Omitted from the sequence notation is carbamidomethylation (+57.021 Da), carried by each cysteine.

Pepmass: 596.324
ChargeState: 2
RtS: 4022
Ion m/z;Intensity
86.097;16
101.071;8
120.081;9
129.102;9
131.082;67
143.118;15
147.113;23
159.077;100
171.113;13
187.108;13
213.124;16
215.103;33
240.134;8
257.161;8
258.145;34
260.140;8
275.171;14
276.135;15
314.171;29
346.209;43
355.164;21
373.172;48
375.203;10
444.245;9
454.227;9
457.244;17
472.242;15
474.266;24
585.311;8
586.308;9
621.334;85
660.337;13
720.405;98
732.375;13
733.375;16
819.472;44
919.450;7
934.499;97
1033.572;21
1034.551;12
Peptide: SAVDVVFQAQK (0.99)
Modifications: none
Formula: C53H86N14O17
Monoisotopic mass: 1190.6295 Da
Matched intensity: 89%
Cleavages seen: 9 of 10
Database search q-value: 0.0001
Protein: Elongator complex protein 6 (ELP6, Q0PNE2)
Location: 89-99
Protein's organism: Homo sapiens
Observed mass: 1190.633 Da
Order not fixed by the main ion series: S1-A2
Marked peaks: 147.113 is y1, 275.171 is y2, 346.209 is y3, 474.266 is y4, 621.334 is y5, 720.405 is y6, 819.472 is y7, 934.499 is y8, 1033.572 is y9, 159.077 is b2, 258.145 is b3, 373.172 is b4, 472.242 is b5, 129.102 is y1-H2O, 257.161 is y2-H2O, 457.244 is y4-NH3, 240.134 is b3-H2O, 355.164 is b4-H2O, 454.227 is b5-H2O, 131.082 is a2, 444.245 is a5, 143.118 is int. AV-CO, 171.113 is int. AV, 187.108 is int. VD-CO, 215.103 is int. VD, 276.135 is int. FQ, 314.171 is int. VDV, 375.203 is int. VFQ, 101.071 is Imm-Q, 120.081 is Imm-F

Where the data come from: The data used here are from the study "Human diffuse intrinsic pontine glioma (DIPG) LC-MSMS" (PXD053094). This sample is of Homo sapiens origin. Experimental condition: material: anti-Flag immunoprecipitate from whole-cell lysate; extract: Flag affinity pull-down, SDS-PAGE gel bands. Digestion was done with trypsin. Spectra were acquired by HCD fragmentation; the instrument was Q Exactive HF.